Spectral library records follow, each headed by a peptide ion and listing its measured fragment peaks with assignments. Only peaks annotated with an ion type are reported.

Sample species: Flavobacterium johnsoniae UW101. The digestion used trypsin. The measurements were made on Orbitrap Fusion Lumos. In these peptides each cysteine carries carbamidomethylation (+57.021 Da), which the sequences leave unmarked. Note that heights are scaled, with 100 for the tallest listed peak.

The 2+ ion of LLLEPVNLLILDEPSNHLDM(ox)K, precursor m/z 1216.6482
- 199.1793 ... 47 [a2+]
- 227.1742 ... 100 [b2+]
- 230.1484 ... 8 [y2-CH4SO+]
- 294.1465 ... 12 [y2+]
- 311.1702 ... 61 [internal PVN]
- 322.2454 ... 6 [b3-H2O+]
- 340.1837 ... 6 [internal LEP]
- 340.2579 ... 26 [b3+]
- 341.2169 ... 19 [internal NLL]
- 342.1282 ... 8 [internal DEP]
- 356.2164 ... 16 [internal LLE]
- 409.1725 ... 6 [y3+]
- 424.2535 ... 59 [internal PVNL]
- 436.1913 ... 8 [internal PSNH]
- 454.3001 ... 10 [internal NLLI]
- 469.2998 ... 20 [b4+]
- 522.2559 ... 7 [y4+]
- 537.3370 ... 40 [internal PVNLL]
- 549.2782 ... 6 [internal PSNHL]
- 595.3170 ... 11 [y5-CH4SO+]
- 650.4194 ... 23 [internal PVNLLI]
- 659.3159 ... 17 [y5+]
- 664.3021 ... 23 [internal PSNHLD]
- 762.4377 ... 14 [b7-NH3+]
- 773.3569 ... 8 [y6+]
- 779.4623 ... 7 [b7+]
- 875.4332 ... 9 [y15-H2O++]
- 892.5421 ... 15 [b8+]
- 893.4413 ... 39 [y8-CH4SO+]
- 939.4237 ... 9 [y8-H2O+]
- 957.4399 ... 47 [y8+]
- 1022.4796 ... 27 [y9-CH4SO+]
- 1068.4713 ... 16 [y9-H2O+]
- 1086.4802 ... 16 [y9+]
- 1137.5110 ... 22 [y10-CH4SO+]
- 1201.5083 ... 21 [y10+]
- 1250.5918 ... 36 [y11-CH4SO+]
- 1296.5790 ... 8 [y11-H2O+]
- 1314.5900 ... 36 [y11+]
- 1363.6741 ... 28 [y12-CH4SO+]
- 1427.6727 ... 21 [y12+]
- 1476.7551 ... 24 [y13-CH4SO+]
- 1540.7559 ... 14 [y13+]
- 1589.8429 ... 8 [y14-CH4SO+]
- 1590.8516 ... 9 [y14-CH4SO+ isotope]
Probability: 0.99